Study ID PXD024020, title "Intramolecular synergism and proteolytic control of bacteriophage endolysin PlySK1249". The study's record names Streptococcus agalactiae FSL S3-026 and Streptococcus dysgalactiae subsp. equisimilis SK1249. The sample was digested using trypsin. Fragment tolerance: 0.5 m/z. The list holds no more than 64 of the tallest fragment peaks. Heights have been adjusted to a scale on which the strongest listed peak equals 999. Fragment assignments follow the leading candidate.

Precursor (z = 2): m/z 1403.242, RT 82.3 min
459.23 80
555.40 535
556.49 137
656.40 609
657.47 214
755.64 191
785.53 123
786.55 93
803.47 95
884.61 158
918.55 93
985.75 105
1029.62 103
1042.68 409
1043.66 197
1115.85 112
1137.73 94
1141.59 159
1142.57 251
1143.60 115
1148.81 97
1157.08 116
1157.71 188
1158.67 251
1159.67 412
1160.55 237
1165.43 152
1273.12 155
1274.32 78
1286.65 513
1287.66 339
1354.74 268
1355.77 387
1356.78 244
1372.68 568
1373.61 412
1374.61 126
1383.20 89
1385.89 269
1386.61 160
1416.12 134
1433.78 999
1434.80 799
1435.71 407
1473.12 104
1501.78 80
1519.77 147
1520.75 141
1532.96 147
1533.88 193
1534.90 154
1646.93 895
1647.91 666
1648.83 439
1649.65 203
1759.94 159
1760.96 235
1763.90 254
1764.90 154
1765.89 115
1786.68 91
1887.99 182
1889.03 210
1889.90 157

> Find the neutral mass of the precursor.
It is 2804.469 Da, since (m/z − 1.00728) × 2 gives that value.

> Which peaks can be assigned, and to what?
555.40 (y5), 656.40 (y6), 755.64 (y7), 884.61 (y8), 985.75 (y9), 1042.68 (y10), 1157.71 (y11), 1286.65 (y12), 1433.78 (y13), 1532.96 (y14), 1646.93 (y15), 1759.94 (y16), 1887.99 (y17), 1115.85 (y20++), 1165.43 (y21++), 803.47 (b7), 918.55 (b8), 1159.67 (b10), 1372.68 (b12), 1519.77 (b13), 1763.90 (b15), 459.23 (b4-H2O), 785.53 (b7-H2O), 1029.62 (b9-NH3), 1141.59 (b10-H2O), 1142.57 (b10-NH3), 1354.74 (b12-H2O), 1501.78 (b13-H2O), 556.49 (y5 13C), 657.47 (y6 13C), 1043.66 (y10 13C), 1143.60 (b10-NH3 13C), 1160.55 (b10 13C), 1287.66 (y12 13C), 1373.61 (b12 13C), 1434.80 (y13 13C), 1520.75 (b13 13C), 1647.91 (y15 13C), 1764.90 (b15 13C), 1889.03 (y17 13C)

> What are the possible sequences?
EYALVNLDQLNVFEDGTEVTPVVLK, 99%

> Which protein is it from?
Large ribosomal subunit protein uL15 (rplO, Q8E7S2, Streptococcus agalactiae), residues 73 to 97; the same sequence is also encoded elsewhere (other genes: 1).

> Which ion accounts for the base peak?
m/z 1433.78 is due to y13, that is, the last 13 residues (FEDGTEVTPVVLK), charge 1+.

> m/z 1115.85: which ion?
m/z 1115.85 is assigned as y20++, that is, the last 20 residues (NLDQLNVFEDGTEVTPVVLK), charge 2+.

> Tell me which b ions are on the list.
b7, b8, b10, b12, b13 and b15.